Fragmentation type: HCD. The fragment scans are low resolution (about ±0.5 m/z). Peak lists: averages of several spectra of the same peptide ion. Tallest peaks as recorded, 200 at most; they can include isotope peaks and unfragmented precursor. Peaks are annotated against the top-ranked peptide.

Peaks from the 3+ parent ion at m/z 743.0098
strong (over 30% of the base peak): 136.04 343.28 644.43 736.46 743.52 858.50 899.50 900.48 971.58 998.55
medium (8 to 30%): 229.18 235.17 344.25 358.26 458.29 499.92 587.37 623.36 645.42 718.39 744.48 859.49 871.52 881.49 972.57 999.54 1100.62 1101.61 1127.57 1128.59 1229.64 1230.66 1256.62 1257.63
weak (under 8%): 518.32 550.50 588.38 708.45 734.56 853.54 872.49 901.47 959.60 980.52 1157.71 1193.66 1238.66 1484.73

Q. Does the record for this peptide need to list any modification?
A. None to report.

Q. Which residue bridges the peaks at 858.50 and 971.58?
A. The observed gap, 113.08, agrees with the residue mass of leucine or isoleucine (L/I), 113.08.

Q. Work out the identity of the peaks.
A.
ion	m/z
y3 +APR	343.28
y4 +D	458.29
y5 +E	587.37
y6 +G	644.43
y8 +DV	858.50
y9 +I	971.58
y10 +E	1100.62
y11 +E	1229.64
b2 +HP	235.17
b6	623.36
b7 +L	736.46
b8 +Y	899.50
b9 +V	998.55
b9^2	499.92
b10 +E	1127.57
b11 +E	1256.62
b13 +ID	1484.73
b5-18	518.32
b7-18	718.39
b8-18	881.49
b9-18	980.52
b11-18	1238.66
a7	708.45
a8	871.52
imm(Y)	136.04
y5+i	588.38
y6+i	645.42
y8+i	859.49
b8+i	900.48
y9+i	972.57
b9+i	999.54
y10+i	1101.61
b10+i	1128.59
y11+i	1230.66
b11+i	1257.63

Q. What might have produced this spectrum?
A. {"HPDADSLYVEEIDVGEDAPR": "99%"}

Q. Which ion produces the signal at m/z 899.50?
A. At m/z 899.50: b8, corresponding to the first 8 residues (HPDADSLY), charge 1+.